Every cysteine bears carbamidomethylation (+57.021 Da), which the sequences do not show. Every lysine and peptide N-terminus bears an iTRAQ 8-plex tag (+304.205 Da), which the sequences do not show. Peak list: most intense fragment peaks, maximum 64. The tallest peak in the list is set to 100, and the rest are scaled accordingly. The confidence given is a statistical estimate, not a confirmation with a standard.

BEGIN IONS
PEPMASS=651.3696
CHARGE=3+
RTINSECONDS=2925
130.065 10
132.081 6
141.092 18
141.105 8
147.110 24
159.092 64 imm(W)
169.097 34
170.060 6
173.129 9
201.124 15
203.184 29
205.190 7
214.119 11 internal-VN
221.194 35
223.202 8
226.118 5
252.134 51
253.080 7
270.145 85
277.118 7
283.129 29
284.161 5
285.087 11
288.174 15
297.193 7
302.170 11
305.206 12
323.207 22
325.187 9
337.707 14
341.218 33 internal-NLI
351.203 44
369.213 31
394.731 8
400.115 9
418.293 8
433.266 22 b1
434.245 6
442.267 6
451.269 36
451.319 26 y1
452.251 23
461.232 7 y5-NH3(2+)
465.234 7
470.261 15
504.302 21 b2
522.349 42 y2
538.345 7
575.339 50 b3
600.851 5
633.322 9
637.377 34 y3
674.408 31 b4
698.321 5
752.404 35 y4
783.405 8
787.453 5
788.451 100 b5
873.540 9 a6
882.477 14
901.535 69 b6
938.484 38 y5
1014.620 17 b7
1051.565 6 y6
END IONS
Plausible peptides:
- QAAVNLIWDDAK (confident)
PTMs: only the fixed ones | Intensity explained: 45% | Cleavages seen: 11 of 11 | Measured neutral mass: 1951.087 Da | Residues the ladder does not order: none

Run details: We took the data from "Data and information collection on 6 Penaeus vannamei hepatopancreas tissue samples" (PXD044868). This sample is of Penaeus vannamei origin. Recorded for this sample: material: hepatopancreas; treatment: white spot syndrome virus infection; time: 12 h post infection. enzyme=trypsin. Mass spectrometer used: Q Exactive HF.